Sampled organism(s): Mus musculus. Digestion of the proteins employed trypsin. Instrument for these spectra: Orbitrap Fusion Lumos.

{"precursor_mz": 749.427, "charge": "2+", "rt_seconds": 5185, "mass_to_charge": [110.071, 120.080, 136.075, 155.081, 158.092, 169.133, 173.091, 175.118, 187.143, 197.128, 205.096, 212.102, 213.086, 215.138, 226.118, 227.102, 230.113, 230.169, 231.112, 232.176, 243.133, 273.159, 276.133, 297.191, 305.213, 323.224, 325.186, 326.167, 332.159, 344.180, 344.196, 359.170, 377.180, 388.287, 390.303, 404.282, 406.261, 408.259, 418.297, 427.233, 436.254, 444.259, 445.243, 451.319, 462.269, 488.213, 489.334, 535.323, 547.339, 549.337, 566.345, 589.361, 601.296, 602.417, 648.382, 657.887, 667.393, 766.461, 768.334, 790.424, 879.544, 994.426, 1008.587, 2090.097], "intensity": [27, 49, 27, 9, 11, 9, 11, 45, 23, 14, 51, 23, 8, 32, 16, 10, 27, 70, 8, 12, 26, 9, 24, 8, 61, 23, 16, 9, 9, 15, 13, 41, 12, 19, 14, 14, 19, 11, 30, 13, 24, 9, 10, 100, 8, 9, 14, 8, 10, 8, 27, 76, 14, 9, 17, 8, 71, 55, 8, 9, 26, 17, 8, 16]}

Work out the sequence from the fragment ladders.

The precursor at m/z 749.427, charge 2+, has a neutral mass of 1496.839 Da.

y ions: C-terminus first, starting mass water plus a proton (19.018):
y1 451.319: +432.301 = K(+304.21)
y2 566.345: +115.026 = D
y3 667.393: +101.048 = T
y4 766.461: +99.068 = V
y5 879.544: +113.083 = L/I
y6 1008.587: +129.043 = E
Intact peptide (MH+) less the final y ion: 489.26 = a gap, left open

We read the b series from the N-terminus, starting from a proton (1.007):
b2 205.096: +204.089 = a mass that would fit F + G
b3 276.133: +71.037 = A
b4 377.180: +101.047 = T

Given the precursor mass, the b ion at 377.180 and the y ion at 1008.587 break bonds that are 113.09 apart: L/I

Sequence with mass gaps: <204.089>ATLELVTDK[+304.2071]. L stands for leucine or isoleucine, which have the same mass.

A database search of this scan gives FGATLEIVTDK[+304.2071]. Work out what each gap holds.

- FG: calculated 204.090, observed 204.089
Calculated mass 1496.841 Da; observed 1496.839 Da.

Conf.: 0.99
Fragment annotation: 120.080: imm(F) | 205.096: b2 | 212.102: int. GAT-H2O | 230.113: int. GAT | 276.133: b3 | 305.213: whole tag | 344.180: int. TLE | 359.170: b4-H2O | 377.180: b4 | 451.319: y1 | 566.345: y2 | 601.296: b6-H2O | 667.393: y3 | 766.461: y4 | 879.544: y5 | 1008.587: y6